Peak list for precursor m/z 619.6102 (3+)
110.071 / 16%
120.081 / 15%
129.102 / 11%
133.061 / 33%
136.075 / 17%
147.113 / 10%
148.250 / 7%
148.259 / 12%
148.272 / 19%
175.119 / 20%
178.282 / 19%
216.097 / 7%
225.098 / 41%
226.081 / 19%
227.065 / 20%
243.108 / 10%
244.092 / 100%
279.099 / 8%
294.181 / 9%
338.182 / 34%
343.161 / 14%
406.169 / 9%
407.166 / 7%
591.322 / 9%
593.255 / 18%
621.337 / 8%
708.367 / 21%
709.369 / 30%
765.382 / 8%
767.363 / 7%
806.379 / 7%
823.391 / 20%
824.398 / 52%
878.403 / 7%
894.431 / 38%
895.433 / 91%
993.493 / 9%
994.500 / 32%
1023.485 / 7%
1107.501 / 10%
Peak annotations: 147.113 y1 +K, 294.181 y2 +F, 767.363 y7, 895.433 y8 +Q, 1107.501 y10 +PD, 129.102 y1-H2O, 878.403 y8-NH3, 110.071 imm. H, 120.081 imm. F
Possible sequences:
1. NPTWNHPDQDTEAGFK | moderate
Neutral mass: 1855.809 Da

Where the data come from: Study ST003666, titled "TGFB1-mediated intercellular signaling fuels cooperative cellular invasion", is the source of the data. The biological material was derived from Homo sapiens. Recorded for this sample: material: conditioned medium; strain: leader subpopulation. The digestion used trypsin. Instrument: Thermo Orbitrap Fusion Lumos Tribrid; fragmentation: HCD.